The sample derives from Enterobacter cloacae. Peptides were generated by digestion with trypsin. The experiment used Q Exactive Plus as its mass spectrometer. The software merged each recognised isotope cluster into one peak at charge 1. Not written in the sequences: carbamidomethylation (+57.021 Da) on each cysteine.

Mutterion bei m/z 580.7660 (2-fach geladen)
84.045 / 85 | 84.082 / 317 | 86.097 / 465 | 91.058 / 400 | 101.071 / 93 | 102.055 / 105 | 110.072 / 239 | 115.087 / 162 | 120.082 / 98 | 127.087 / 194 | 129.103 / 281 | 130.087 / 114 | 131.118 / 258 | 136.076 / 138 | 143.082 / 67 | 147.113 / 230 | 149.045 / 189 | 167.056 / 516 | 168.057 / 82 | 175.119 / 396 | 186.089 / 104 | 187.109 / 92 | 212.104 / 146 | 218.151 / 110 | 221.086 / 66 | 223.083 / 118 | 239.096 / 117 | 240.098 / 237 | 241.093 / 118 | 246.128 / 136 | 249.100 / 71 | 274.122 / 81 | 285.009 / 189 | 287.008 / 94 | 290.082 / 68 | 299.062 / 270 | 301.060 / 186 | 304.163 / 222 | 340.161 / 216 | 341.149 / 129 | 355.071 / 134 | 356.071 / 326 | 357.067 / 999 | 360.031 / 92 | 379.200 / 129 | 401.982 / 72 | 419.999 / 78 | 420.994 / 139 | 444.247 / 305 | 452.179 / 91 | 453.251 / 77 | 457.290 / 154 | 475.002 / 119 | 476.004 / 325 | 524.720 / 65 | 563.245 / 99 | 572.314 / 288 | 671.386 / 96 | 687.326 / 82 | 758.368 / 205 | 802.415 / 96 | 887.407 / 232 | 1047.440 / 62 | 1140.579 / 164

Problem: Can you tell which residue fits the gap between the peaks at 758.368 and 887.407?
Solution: A residue mass of 129.043, that of glutamate (E), matches the observed gap of 129.039.

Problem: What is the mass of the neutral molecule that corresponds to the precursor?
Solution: Multiplying (m/z − 1.00728) by 2 gives a neutral mass of 1159.517 Da.

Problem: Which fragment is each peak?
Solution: 84.045 immonium E-H2O, 84.082 immonium K-NH3, 86.097 immonium L/I, 102.055 immonium E, 129.103 y1-H2O, 130.087 y1-NH3, 147.113 y1, 218.151 y2, 246.128 a2, 274.122 b2, 444.247 y4, 687.326 y6, 758.368 y7, 887.407 y8, 1047.440 y9

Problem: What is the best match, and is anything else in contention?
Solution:
1) LCEANEPEAK | 0.99

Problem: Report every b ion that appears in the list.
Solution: b2.

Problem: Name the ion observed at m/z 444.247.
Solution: You are looking at y4 at m/z 444.247, which corresponds to the last 4 residues (PEAK), charge 1+.